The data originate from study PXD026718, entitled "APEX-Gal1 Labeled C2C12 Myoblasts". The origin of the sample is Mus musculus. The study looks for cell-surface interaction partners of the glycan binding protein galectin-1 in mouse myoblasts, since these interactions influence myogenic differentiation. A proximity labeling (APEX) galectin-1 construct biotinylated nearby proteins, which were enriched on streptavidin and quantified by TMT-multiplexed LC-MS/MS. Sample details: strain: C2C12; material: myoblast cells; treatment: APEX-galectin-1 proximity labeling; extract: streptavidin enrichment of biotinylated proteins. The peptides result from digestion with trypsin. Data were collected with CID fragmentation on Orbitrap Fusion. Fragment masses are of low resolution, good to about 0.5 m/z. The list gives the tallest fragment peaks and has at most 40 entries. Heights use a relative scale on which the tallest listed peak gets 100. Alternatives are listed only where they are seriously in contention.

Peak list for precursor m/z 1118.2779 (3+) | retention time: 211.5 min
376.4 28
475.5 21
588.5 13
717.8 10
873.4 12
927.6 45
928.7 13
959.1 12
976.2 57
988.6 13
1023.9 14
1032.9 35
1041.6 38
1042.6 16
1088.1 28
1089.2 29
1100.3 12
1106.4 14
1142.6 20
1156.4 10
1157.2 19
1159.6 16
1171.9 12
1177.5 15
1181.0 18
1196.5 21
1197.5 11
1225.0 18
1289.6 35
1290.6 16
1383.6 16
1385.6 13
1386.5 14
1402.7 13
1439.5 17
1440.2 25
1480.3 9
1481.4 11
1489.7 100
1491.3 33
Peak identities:
1489.7: b30++
976.2: b21++
927.6: y6
1041.6: y7
1289.6: y9
1032.9: b22++
376.4: y1 or b8++
1440.2: b29++
475.5: y2
1142.6: y8
1181.0: y21++
1383.6: b28++
1042.6: y7 iso1
1290.6: y9 iso1
1159.6: b12-H2O
1177.5: b12
1106.4: b11 or b23++
928.7: y6 iso1
1402.7: y10
588.5: y3
1156.4: b24++
1480.3: b30-H2O++
Best hit: DGSIPLPAEILAGGC(cam)AGGSQVIFTNPLEIVK(tmt) (strong)
PTMs: carbamidomethylation on C15 and a TMT 6/10/11-plex tag on K31
Calculated monoisotopic mass: 3351.7951 Da
Precursor mass error: +5.0 ppm
Intensity explained: 66%
Backbone bonds with an ion: 10 of 30
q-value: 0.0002
Source protein: Electrogenic aspartate/glutamate antiporter SLC25A12, mitochondrial (Slc25a12, Q8BH59)
Observed mass: 3351.812 Da